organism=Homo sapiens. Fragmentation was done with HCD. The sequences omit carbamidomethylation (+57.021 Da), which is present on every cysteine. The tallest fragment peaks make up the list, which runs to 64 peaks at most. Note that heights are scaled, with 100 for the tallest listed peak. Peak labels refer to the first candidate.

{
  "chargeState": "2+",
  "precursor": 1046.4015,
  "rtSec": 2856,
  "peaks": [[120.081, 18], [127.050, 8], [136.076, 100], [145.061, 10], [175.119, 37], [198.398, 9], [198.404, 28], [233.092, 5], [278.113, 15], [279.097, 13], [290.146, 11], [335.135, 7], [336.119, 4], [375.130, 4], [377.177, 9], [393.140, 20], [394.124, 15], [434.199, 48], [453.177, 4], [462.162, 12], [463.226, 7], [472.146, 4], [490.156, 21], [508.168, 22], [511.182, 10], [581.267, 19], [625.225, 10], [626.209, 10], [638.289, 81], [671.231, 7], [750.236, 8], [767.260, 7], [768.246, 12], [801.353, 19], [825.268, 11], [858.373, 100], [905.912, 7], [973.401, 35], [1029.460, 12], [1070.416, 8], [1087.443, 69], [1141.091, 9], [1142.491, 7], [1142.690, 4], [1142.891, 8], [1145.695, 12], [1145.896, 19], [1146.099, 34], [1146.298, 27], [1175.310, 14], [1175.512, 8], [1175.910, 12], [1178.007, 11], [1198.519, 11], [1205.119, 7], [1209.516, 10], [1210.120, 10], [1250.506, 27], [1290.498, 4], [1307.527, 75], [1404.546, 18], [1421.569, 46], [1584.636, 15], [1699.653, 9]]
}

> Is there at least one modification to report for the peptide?
No modification to report.

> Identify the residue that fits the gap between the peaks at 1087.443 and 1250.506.
A gap of 163.063 fits tyrosine (Y), residue mass 163.063.

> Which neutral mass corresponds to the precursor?
2090.788 Da, from (m/z − 1.00728) × 2.

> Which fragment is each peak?
y1	175.119
y2	290.146
y3	377.177
y4	434.199
y5	581.267
y6	638.289
y7	801.353
y8	858.373
y9	973.401
y10	1087.443
y11	1250.506
y12	1307.527
y13	1421.569
y14	1584.636
y15	1699.653
b3	278.113
b4	393.140
b5	508.168
b6	671.231
y10-17	1070.416
y12-17	1290.498
y13-17	1404.546
b4-18	375.130
b5-18	490.156
b7-18	767.260
b7-17	768.246
b8-17	825.268
int GS-18	127.050
int GS	145.061
int YD	279.097
int YNG	335.135
int GYD	336.119
int YDD	394.124
imm F	120.081
imm Y	136.076

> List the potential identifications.
GGYDDYNGYNDGYGFGSDR (99%)

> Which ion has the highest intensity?
m/z 858.373 is assigned as y8, that is, the last 8 residues (GYGFGSDR), charge 1+.